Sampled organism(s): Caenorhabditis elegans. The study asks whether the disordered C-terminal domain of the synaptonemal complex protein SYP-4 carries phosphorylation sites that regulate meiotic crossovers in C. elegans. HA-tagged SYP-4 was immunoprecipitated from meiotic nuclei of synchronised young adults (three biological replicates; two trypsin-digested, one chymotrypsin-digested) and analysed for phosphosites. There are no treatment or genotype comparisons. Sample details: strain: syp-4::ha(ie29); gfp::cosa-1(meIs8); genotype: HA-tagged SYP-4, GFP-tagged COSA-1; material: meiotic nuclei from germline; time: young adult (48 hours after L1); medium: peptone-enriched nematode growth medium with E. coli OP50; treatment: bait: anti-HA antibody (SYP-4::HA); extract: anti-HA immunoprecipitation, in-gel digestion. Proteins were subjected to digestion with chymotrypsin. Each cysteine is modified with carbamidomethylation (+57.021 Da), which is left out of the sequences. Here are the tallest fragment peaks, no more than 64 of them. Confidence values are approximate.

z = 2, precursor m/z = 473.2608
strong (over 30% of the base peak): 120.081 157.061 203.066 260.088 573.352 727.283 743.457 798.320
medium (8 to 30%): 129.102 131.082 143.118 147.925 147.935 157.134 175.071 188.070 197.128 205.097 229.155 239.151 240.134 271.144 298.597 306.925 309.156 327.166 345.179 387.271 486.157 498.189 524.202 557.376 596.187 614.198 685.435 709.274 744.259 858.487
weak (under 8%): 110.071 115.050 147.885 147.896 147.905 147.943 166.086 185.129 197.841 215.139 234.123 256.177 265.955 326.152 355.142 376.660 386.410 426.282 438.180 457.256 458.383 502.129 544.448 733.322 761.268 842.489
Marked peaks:
  205.10 y1 +W
  573.35 y4 +VRL
  743.46 y6 +GI
  858.49 y7 +D
  203.07 b2 +SD
  260.09 b3 +G
  457.26 y3-17
  175.07 a2
  426.28 int. GIVR
Best hit: SDGIVRLW - near certain
Molecular formula: C43H68N12O12
Calculated monoisotopic mass: 944.5080 Da
Precursor error: -1.0 ppm
Explained intensity: 30%
Cleavages seen: 5 of 7
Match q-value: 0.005
Protein: WD_REPEATS_REGION domain-containing protein (CELE_Y111B2A.12, E0R7L2)
Observed mass: 944.507 Da